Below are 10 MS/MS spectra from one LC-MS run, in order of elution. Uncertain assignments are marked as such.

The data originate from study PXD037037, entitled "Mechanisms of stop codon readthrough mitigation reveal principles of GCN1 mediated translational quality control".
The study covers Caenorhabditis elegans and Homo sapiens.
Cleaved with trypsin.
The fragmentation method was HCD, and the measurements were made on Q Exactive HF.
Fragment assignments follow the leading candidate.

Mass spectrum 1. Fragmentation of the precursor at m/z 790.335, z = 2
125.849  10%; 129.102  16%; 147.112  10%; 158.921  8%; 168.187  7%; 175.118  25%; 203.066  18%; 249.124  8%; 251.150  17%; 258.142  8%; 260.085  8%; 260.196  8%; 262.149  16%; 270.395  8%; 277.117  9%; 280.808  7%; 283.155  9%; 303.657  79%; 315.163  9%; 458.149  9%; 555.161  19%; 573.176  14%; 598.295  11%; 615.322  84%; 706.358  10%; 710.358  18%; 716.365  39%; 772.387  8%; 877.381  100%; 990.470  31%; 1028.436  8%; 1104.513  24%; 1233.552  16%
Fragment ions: y1+ (175.118), y2+ (262.149), y5+ (615.322), y6+ (716.365), y9+ (1104.513), y10+ (1233.552), b2+ (203.066), b3+ (260.085), y5-NH3+ (598.295), b5-H2O+ (458.149), b6-H2O+ (573.176)
Match: SDGSEN[Deamidated]LC[Carbamidomethyl]TPQQSR
Posterior probability: 0.20
Not ruled out: SDGSENLC[Carbamidomethyl]TPQQ[Deamidated]SR (prob. 0.10); SDGSENLC[Carbamidomethyl]TPQ[Deamidated]QSR (prob. 0.05)
The fragments leave the site open.

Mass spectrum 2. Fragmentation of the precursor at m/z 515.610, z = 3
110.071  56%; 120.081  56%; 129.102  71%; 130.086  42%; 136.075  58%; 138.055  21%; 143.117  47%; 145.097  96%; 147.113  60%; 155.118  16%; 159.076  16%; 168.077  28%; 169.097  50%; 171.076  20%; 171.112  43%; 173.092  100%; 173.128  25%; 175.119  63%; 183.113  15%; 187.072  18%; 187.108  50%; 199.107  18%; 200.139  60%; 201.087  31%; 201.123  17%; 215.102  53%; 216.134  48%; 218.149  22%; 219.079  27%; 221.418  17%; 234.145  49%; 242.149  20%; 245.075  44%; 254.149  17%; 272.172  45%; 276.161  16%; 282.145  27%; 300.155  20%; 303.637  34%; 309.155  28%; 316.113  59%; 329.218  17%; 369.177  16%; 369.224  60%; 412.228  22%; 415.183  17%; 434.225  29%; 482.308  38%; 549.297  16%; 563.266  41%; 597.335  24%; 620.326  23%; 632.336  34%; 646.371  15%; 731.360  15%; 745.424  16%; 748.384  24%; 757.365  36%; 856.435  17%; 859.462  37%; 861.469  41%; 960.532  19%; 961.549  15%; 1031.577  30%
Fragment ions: y1+ (147.113), y2+ (218.149), y3+ (412.228), y5+ (620.326), y6+ (748.384), y7+ (861.469), y8+ (960.532), y9+ (1031.577), b2+ (215.102), b4+ (415.183), y1-H2O+ (129.102), y1-NH3+ (130.086), y2-H2O+ (200.139), y2-NH3+ (201.123), y6-NH3+ (731.360), a2+ (187.108), AVA internal (242.149), EAV-H2O internal (282.145), EAV internal (300.155), DEA internal (316.113), H immonium (110.071)
Match: VDEAVAVLQAHH[Carbamidomethyl]AK
Posterior probability: 0.70

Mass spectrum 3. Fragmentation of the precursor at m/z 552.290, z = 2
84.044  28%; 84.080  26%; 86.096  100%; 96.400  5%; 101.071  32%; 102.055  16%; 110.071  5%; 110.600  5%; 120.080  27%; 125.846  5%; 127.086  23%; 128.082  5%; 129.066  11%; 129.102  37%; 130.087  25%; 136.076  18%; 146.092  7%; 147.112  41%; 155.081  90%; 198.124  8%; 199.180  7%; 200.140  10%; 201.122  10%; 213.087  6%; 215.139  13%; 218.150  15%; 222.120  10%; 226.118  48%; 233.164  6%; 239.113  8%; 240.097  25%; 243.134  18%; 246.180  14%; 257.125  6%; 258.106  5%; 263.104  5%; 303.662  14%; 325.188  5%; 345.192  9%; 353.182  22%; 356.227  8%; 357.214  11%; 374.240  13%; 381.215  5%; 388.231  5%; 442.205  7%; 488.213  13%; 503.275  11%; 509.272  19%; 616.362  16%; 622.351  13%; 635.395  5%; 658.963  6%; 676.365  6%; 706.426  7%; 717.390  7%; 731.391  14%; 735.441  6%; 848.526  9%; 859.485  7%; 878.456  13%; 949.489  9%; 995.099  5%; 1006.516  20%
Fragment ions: y1+ (147.112), y2+ (246.180), y3+ (374.240), y4+ (503.275), y5+ (616.362), y6+ (731.391), y7+ (878.456), y8+ (949.489), y9+ (1006.516), b2+ (155.081), b3+ (226.118), b5+ (488.213), y1-H2O+ (129.102), y1-NH3+ (130.087), y3-H2O+ (356.227), y3-NH3+ (357.214), a2+ (127.086), a3+ (198.124), GA internal (129.066), LE-CO internal (215.139), EQ-H2O internal (240.097), LE internal (243.134), EQ internal (258.106), E-H2O immonium (84.044), K-NH3 immonium (84.080), L/I immonium (86.096), Q immonium (101.071), E immonium (102.055), F immonium (120.080)
Match: PGAFDLEQVK
Posterior probability: 0.99
Elemental formula: C50H78N12O16
Theoretical neutral mass: 1102.5659 Da
Cleavages seen: 9 of 9
Protein's organism: Homo sapiens

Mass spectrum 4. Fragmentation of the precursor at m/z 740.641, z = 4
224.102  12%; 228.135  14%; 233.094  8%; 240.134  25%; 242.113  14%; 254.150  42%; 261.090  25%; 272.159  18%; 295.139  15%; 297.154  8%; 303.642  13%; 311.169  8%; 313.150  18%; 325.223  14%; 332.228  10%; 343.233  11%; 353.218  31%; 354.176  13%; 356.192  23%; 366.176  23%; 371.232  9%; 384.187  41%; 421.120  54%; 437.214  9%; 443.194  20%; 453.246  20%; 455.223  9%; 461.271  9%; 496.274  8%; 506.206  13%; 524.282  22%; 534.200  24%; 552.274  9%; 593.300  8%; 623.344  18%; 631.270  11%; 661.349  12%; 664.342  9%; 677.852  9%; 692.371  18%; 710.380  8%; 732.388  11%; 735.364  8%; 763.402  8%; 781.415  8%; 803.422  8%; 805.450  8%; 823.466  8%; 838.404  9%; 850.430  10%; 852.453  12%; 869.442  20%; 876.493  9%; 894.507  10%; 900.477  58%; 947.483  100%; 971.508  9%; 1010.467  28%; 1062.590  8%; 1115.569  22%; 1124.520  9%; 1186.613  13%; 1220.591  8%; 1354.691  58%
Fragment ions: y2+ (332.228), y3+ (461.271), y5+ (661.349), y6+ (732.388), y7+ (803.422), y8+ (900.477), y9+ (971.508), y11+ (1115.569), y12+ (1186.613), y14+ (1354.691), y14++ (677.852), y19++ (869.442), b3+ (272.159), b4+ (371.232), b10+ (823.466), b11+ (894.507), b3-H2O+ (254.150), b4-H2O+ (353.218), b10-H2O+ (805.450), b11-H2O+ (876.493), b13-H2O+ (1062.590), a4+ (343.233), PGS-H2O internal (224.102), GAV internal (228.135), AAP internal (240.134), PGS internal (242.113), AAPG internal (297.154), AAPA internal (311.169), APGS internal (313.150), PAGGA internal (354.176), PGSAA internal (384.187), PAGGAV internal (453.246), PAAGSA internal (455.223)
Match: LASVPAGGAVAVSAAPGSAAPAAGSAPAAAEEK[Carbamidomethyl]K
Posterior probability: 0.35

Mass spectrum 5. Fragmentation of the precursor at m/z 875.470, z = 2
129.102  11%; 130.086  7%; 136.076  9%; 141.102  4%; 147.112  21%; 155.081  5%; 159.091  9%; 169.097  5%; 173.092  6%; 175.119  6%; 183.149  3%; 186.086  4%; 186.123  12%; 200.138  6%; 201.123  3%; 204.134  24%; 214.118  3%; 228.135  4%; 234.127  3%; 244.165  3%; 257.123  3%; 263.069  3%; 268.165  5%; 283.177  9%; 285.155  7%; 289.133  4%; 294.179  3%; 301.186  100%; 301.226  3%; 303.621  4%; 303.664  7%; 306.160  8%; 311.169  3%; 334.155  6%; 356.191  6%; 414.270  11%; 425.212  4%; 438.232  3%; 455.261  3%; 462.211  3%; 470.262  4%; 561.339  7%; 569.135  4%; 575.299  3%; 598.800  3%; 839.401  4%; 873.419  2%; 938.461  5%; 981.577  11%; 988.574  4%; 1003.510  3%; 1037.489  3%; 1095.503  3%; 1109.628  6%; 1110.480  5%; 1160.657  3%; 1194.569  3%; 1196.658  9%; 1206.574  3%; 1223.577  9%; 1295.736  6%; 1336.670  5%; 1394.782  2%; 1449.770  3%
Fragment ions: y1+ (147.112), y2+ (204.134), y3+ (301.186), y4+ (414.270), y10+ (1160.657), b2+ (334.155), b3+ (462.211), b6+ (938.461), b8+ (1110.480), b9+ (1223.577), b10+ (1336.670), b11+ (1449.770), y1-H2O+ (129.102), y1-NH3+ (130.086), y2-H2O+ (186.123), y3-H2O+ (283.177), b9-NH3+ (1206.574), a2+ (306.160), PG internal (155.081), QQ internal (257.123), LPG internal (268.165), Y immonium (136.076), W immonium (159.091)
Match: WFQQK[Carbamidomethyl]YDGIILPGK
Posterior probability: 0.70

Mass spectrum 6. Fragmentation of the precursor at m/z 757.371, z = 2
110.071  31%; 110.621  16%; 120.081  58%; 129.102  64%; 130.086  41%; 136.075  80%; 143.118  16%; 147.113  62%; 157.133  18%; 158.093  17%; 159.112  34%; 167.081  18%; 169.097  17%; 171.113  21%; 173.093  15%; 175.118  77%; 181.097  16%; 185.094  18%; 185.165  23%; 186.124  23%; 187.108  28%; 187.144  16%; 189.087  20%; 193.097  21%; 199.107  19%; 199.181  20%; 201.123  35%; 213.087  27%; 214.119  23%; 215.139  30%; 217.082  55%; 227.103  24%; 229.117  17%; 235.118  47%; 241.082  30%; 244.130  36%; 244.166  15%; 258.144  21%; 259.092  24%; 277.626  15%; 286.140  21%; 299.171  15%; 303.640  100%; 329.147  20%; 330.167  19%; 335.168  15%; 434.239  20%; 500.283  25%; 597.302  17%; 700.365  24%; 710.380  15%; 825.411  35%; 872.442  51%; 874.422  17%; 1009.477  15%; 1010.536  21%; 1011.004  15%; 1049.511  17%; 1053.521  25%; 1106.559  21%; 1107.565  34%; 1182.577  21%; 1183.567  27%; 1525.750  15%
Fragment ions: y1+ (175.118), y4+ (434.239), y5+ (597.302), y6+ (710.380), y7+ (825.411), y9+ (1053.521), y10+ (1182.577), b2+ (217.082), b3+ (330.167), y1-NH3+ (158.093), a2+ (189.087), Y immonium (136.075)
Match: TDIEDLDLYATSR picked at isotope +2
Posterior probability: 0.99
Elemental formula: C64H102N16O26
Theoretical neutral mass: 1510.7151 Da
Cleavages seen: 8 of 12
Protein's organism: Homo sapiens

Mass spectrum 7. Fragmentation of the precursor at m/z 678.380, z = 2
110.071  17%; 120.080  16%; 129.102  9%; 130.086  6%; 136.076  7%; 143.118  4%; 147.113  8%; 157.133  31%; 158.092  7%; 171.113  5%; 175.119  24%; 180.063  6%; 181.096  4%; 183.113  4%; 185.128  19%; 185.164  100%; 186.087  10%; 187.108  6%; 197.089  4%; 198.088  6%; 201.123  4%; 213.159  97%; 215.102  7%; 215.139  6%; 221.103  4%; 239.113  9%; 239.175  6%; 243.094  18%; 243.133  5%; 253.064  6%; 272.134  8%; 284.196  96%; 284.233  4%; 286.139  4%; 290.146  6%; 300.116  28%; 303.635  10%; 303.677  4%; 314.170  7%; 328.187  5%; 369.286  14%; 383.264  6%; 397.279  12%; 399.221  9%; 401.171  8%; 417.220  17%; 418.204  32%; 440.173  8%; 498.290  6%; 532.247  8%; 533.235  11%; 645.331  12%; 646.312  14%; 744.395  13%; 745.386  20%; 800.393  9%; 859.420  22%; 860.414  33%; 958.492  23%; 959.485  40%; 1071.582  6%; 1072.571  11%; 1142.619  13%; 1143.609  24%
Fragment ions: y1+ (175.119), y2+ (290.146), y3+ (418.204), y4+ (533.235), y5+ (646.312), y6+ (745.386), y7+ (860.414), y8+ (959.485), y9+ (1072.571), y10+ (1143.609), b2+ (213.159), b3+ (284.196), b4+ (397.279), y1-NH3+ (158.092), y2-H2O+ (272.134), y3-NH3+ (401.171), a2+ (185.164), a4+ (369.286), VA-CO internal (143.118), AI-CO internal (157.133), VA internal (171.113), AI internal (185.128), VD-CO internal (187.108), VD internal (215.102), VDV internal (314.170), IVD internal (328.187), VAIV internal (383.264), AIVD internal (399.221)
Match: LVAIVDVIDQN[Deamidated]R
Posterior probability: 0.85
Not ruled out: LVAIVDVIDQ[Deamidated]NR (prob. 0.10)
The fragments leave the site open.
Elemental formula: C59H102N16O20
Theoretical neutral mass: 1354.7456 Da
Cleavages seen: 10 of 11
Protein's organism: Homo sapiens

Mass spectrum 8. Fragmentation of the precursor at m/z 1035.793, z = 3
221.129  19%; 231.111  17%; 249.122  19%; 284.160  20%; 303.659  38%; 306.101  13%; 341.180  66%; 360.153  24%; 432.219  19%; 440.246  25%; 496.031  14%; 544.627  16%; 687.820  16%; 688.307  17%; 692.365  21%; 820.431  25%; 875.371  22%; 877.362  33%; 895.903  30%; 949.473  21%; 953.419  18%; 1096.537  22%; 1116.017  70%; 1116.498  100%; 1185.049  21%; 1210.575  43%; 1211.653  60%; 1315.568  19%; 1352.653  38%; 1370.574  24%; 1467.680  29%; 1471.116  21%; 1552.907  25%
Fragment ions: y3+ (432.219), y5+ (692.365), y6+ (820.431), y7+ (949.473), y8+ (1096.537), y9+ (1210.575), y11+ (1352.653), y15++ (895.903), y16++ (953.419), y19++ (1116.017), b2+ (249.122), b7+ (875.371), b11+ (1315.568), b15++ (877.362), y25-NH3++ (1471.116), b2-H2O+ (231.111), b13-H2O+ (1467.680), a2+ (221.129)
Match: FTLDC[Carbamidomethyl]THPVEDGIMDAANFEQFLQER and a sodium ion in place of a proton (+21.982 Da), position not fixed by the fragments
Posterior probability: 0.40

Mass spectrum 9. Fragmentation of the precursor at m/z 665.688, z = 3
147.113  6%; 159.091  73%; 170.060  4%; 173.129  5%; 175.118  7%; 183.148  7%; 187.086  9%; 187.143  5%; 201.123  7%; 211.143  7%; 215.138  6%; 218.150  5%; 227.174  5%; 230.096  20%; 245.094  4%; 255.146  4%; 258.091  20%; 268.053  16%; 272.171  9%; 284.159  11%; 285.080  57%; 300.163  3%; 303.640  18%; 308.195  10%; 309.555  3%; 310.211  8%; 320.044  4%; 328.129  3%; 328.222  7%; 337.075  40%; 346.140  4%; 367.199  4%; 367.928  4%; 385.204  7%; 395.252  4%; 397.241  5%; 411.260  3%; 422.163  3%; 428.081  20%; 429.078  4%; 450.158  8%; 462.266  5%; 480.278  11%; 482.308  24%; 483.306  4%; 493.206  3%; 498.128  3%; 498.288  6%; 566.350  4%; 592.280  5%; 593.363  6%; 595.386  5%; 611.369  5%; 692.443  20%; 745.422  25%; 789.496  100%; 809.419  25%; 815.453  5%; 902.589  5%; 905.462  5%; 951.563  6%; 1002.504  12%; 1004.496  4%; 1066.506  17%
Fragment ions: y1+ (147.113), y2+ (218.150), y7+ (809.419), y9+ (1066.506), b2+ (201.123), y7-CH4SO+ (745.422), y9-CH4SO+ (1002.504), b3-H2O+ (284.159), b4-H2O+ (397.241), b5-H2O+ (498.288), a2+ (173.129), LTL-H2O internal (310.211), LTL internal (328.222), PM[Oxidation]T internal (346.140), PM[Oxidation]TFV internal (592.280), W immonium (159.091)
Match: LSTLTLLWPC[Carbamidomethyl]PM[Oxidation]TFVAK picked at isotope +1
Posterior probability: 0.70

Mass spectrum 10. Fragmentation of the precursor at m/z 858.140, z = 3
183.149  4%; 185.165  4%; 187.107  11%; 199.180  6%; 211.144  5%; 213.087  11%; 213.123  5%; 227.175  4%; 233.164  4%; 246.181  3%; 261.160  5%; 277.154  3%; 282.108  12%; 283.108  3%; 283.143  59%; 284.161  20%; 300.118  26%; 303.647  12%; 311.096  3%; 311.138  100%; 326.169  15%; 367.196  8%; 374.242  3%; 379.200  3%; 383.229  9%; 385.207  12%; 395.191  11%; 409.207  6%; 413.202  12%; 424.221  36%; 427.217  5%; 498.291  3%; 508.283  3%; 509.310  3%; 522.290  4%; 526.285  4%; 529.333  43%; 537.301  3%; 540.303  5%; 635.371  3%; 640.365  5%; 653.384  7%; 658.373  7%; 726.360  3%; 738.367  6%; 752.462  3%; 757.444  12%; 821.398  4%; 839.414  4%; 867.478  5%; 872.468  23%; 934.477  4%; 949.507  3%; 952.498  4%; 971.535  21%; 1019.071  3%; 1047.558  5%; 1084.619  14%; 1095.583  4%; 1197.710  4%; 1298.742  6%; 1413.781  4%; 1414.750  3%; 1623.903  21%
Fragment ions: y2+ (246.181), y4+ (529.333), y5+ (658.373), y6+ (757.444), y7+ (872.468), y8+ (971.535), y9+ (1084.619), y10+ (1197.710), y11+ (1298.742), y12+ (1413.781), y14+ (1623.903), b2+ (311.138), b3+ (424.221), b4+ (537.301), b8+ (949.507), y5-H2O+ (640.365), a2+ (283.143), a4+ (509.310), LP-CO internal (183.149), IL-CO internal (199.180), LP internal (211.144), PD internal (213.087), IL internal (227.175), FI-CO internal (233.164), FI internal (261.160), PDS-H2O internal (282.108), PK[Carboxymethyl] internal (284.161), PDS internal (300.118), LPD internal (326.169), FIL internal (374.242), PK[Carboxymethyl]V internal (383.229), EPK[Carboxymethyl]-H2O internal (395.191), EPK[Carboxymethyl] internal (413.202), PLDT internal (427.217), PLDTL internal (540.303), PLDTLL internal (653.384)
Match: YFILPDSLPLDTLLVDVEPK[Carboxymethyl]VK
Posterior probability: 0.70